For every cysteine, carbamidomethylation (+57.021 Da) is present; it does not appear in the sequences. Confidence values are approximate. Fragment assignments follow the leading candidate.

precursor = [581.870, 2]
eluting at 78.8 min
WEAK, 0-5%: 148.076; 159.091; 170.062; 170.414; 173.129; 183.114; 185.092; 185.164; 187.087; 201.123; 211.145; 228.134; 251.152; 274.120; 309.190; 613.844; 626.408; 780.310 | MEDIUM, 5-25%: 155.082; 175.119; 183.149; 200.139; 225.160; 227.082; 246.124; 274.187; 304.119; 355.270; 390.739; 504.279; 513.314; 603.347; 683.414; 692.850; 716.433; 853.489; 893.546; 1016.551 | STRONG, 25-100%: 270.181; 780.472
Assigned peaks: y1 = 175.119, y5 = 513.314, y6 = 626.408, y7 = 683.414, y8 = 780.472, y8++ = 390.739, y9 = 893.546, b3 = 270.181, int(PG) = 155.082, int(LP-CO) = 183.149, int(LP) = 211.145, int(GLG) = 228.134
Interpretation: VGILPGLGALPR
Estimated confidence: very high
Formula: C54H95N15O13
Calculated mass: 1161.7234 Da
Backbone bonds with an ion: 6 of 11
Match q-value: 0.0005
Protein match: FRAS1-related extracellular matrix protein 2 (FREM2, F1MFH3)
Position in protein: 218-229

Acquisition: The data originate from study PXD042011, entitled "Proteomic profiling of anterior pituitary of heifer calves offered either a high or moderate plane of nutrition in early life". The sample was taken from Bos taurus. Experimental condition: material: anterior pituitary; time: 21 weeks of age. Proteolytic enzyme: trypsin. Note that the data were acquired on Q Exactive HF with HCD fragmentation.